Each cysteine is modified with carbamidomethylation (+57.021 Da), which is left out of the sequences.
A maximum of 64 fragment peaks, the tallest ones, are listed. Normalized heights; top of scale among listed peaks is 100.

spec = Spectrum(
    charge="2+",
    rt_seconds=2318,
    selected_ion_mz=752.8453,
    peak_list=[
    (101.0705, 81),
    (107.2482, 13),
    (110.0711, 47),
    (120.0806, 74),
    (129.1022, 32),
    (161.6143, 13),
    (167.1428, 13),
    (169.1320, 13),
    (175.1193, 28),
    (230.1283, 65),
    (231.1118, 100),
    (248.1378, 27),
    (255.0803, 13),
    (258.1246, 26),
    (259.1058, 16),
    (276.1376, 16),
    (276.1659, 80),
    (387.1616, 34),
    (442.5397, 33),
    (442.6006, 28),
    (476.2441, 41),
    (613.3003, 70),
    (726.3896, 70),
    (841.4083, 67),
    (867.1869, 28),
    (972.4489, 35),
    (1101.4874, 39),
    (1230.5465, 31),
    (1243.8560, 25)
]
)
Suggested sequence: QFQEMDIHAETR, probability 0.99
Mods: none | Mass error: -1.0 ppm | Share of listed intensity explained: 65% | Cleavages seen: 9 of 11
Ion assignments: 175.12 [y1]; 276.17 [y2]; 476.24 [y4]; 613.30 [y5]; 726.39 [y6]; 841.41 [y7]; 972.45 [y8]; 1101.49 [y9]; 276.14 [b2]; 258.12 [b2-H2O]; 259.11 [b2-NH3]; 387.16 [b3-NH3]; 101.07 [a1]; 248.14 [a2]; 110.07 [H immonium]; 120.08 [F immonium]

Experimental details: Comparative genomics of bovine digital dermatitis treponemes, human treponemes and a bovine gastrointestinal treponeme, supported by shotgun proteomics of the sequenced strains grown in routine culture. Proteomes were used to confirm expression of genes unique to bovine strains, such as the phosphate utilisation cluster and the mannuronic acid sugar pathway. Recorded for this sample: material: cell pellet. The protease used was trypsin. Note that the instrument was Q Exactive.